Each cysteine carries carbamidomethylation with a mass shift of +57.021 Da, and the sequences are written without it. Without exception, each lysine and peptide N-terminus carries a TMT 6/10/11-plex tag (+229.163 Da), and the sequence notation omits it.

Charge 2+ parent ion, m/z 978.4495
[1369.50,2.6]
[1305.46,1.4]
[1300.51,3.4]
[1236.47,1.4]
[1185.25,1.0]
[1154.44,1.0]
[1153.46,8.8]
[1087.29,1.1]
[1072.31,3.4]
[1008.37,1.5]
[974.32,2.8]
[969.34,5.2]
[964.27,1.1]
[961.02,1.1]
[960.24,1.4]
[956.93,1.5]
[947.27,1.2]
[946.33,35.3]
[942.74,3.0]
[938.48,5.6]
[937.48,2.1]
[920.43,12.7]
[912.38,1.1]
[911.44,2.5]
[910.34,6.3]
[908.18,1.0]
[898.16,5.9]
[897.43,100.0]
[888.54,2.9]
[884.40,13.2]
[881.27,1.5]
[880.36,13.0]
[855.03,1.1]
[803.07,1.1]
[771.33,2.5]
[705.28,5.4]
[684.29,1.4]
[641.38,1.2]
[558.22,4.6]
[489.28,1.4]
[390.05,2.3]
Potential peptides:
- CVS[Phospho]M[Oxidation]PGDISGLQGGPR (almost certain, 99%)
Modified residues: phosphorylation on S3 and oxidation on M4; Intensity explained: 21%; Taxon: Homo sapiens; Observed mass: 1954.884 Da; Order not fixed by the main ion series: V2-S3, P5-D7, G10-R16
Marked peaks: {"390.05": "b1", "558.22": "b3-H3PO4", "684.29": "y7", "705.28": "b4-H3PO4", "771.33": "y8", "884.40": "y9", "969.34": "precursor-H2O 2+", "974.32": "b7-H3PO4", "1072.31": "b7", "1153.46": "y12", "1154.44": "y12 isotope", "1300.51": "y13", "1369.50": "y14-H3PO4"}

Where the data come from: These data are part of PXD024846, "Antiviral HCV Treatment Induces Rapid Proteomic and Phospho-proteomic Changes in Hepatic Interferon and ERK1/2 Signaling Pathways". Source species: Homo sapiens. Experimental condition: material: liver biopsy; clinical group: chronic hepatitis C virus infection; treatment: before and after direct-acting antiviral therapy mixed in TMT plex. Data acquired on Orbitrap Fusion. Fragment m/z values are accurate only to about 0.5.